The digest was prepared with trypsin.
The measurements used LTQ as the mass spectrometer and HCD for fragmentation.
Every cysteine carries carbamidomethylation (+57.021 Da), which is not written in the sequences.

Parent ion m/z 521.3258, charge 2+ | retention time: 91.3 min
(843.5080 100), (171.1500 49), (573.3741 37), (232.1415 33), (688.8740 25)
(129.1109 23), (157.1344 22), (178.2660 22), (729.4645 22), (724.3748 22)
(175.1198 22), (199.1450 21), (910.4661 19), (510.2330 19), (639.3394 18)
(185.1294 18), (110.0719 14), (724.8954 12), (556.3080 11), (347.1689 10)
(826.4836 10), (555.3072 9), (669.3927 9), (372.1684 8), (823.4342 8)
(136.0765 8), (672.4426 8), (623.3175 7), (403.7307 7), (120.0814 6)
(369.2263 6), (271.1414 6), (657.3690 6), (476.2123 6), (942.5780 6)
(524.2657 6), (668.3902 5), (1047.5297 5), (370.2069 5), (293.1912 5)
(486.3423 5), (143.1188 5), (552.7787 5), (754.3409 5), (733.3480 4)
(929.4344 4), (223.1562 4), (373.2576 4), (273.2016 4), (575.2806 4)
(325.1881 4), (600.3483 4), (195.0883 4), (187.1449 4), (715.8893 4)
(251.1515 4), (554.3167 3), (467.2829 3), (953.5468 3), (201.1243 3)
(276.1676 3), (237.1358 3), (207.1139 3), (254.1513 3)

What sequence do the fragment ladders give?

The uncharged mass of the precursor at m/z 521.3258 (2+) is 1040.637 Da.

From the C-terminus, the y series, with water plus one proton (19.018) as its origin:
y1 175.1198: +156.1020 = R
y3 373.2576: +198.1378 = a mass that would fit V + V
y4 486.3423: +113.0847 = L/I
y5 573.3741: +87.0318 = S
y6 672.4426: +99.0685 = V
y7 729.4645: +57.0219 = G
y8 843.5080: +114.0435 = N
y9 942.5780: +99.0700 = V
Remaining mass between the last y ion and MH+: 99.07 = V

b ladder, starting at 1.007 for a proton, read from the N-terminus:
b2 199.1450: +198.1377 = a mass that would fit V + V
b4 370.2069: +171.0619 = a gap that fits G + N (order open)
b6 556.3080: +186.1011 = a gap that fits S + V (order open)
b7 669.3927: +113.0847 = L/I
Subtracting water and the last b ion from MH+: 354.24 = a gap (residues unknown)

What the steps support is VVNGVSL[gap 198.1378]R; they leave the rest open. Each L may be isoleucine.

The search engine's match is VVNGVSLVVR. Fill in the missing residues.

- VV: calculated 198.137, observed 198.1378
The whole peptide comes to 1040.634 Da, against 1040.637 measured.

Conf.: 99%
Explained peaks:
171.1500 a2+
175.1198 y1+
199.1450 b2+
201.1243 internal SL
271.1414 internal VNG
370.2069 b4+
373.2576 y3+
486.3423 y4+
556.3080 b6+
573.3741 y5+
669.3927 b7+
672.4426 y6+
729.4645 y7+
826.4836 y8-NH3+
843.5080 y8+
942.5780 y9+